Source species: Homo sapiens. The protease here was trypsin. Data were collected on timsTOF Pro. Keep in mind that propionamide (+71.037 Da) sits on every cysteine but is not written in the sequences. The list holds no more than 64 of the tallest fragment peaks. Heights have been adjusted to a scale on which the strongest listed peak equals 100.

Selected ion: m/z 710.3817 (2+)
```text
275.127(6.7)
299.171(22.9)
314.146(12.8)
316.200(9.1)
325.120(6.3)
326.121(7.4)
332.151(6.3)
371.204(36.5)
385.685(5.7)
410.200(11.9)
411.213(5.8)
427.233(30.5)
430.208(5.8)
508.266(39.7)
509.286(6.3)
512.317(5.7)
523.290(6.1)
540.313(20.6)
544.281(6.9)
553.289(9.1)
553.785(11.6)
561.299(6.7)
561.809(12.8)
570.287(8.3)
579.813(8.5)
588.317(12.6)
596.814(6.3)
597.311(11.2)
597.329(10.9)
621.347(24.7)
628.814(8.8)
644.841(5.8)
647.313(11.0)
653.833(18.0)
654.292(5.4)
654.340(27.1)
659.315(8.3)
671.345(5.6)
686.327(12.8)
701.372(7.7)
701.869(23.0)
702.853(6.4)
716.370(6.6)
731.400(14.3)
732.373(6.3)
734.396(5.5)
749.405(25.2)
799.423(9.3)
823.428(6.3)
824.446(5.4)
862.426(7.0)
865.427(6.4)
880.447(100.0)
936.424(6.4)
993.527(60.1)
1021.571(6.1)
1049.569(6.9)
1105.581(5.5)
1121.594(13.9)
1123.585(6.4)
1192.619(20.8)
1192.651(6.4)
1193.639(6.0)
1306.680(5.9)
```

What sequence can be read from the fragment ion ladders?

Neutral precursor mass: 1418.749 Da, from m/z 710.3817 at charge 2+.

Stepping through the y ions from the C-terminus, beginning from water plus a proton (19.018):
y(n) 371.204: +352.186 = a gap that this step does not resolve
y(n) 508.266: +137.062 = H
y(n) 621.347: +113.081 = L/I
y(n) 749.405: +128.058 = Q
y(n) 880.447: +131.042 = M
y(n) 993.527: +113.080 = L/I
y(n) 1121.594: +128.067 = Q
y(n) 1192.619: +71.025 = A
y(n) 1306.680: +114.061 = N
The whole peptide (MH+) lies 113.08 above the last y ion, matching L/I

b series, reading in from the N-terminus, initial value a proton (1.007):
b(n) 299.171: +298.164 = a gap that this step does not resolve
b(n) 427.233: +128.062 = Q
b(n) 540.313: +113.080 = L/I
b(n) 671.345: +131.032 = M
b(n) 799.423: +128.078 = Q
b(n) 1049.569: +250.146 = a gap that fits H + L/I (order open)
From the last b ion to the whole peptide (MH+, less water): 352.18 = a gap that this step does not resolve

Reading, N- to C-terminus: LNAQLMQLH[gap 352.186] (unresolved stretches are given as masses). Leu and Ile weigh the same, so both are written L.

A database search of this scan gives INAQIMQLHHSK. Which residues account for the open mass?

352.186: HSK, 352.186 by calculation
Peptide mass: 1418.745 Da (calculated).

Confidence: 99%
Ions assigned: HH internal (275.127), b3+ (299.171), NAQ internal (314.146), y3+ (371.204), b4-NH3+ (410.200), b4+ (427.233), y4+ (508.266), a5+ (512.317), b5-NH3+ (523.290), b5+ (540.313), y9++ (561.299), y10++ (596.814), y5+ (621.347), b11-NH3++ (628.814), y11-H2O++ (644.841), y11++ (653.833), b6-NH3+ (654.340), b6+ (671.345), p-H2O++ (701.372), p-NH3++ (701.869), y6-H2O+ (731.400), y6-NH3+ (732.373), y6+ (749.405), b7+ (799.423), y7-H2O+ (862.426), y7+ (880.447), y8+ (993.527), b9+ (1049.569), y9+ (1121.594), y10+ (1192.619), y11+ (1306.680)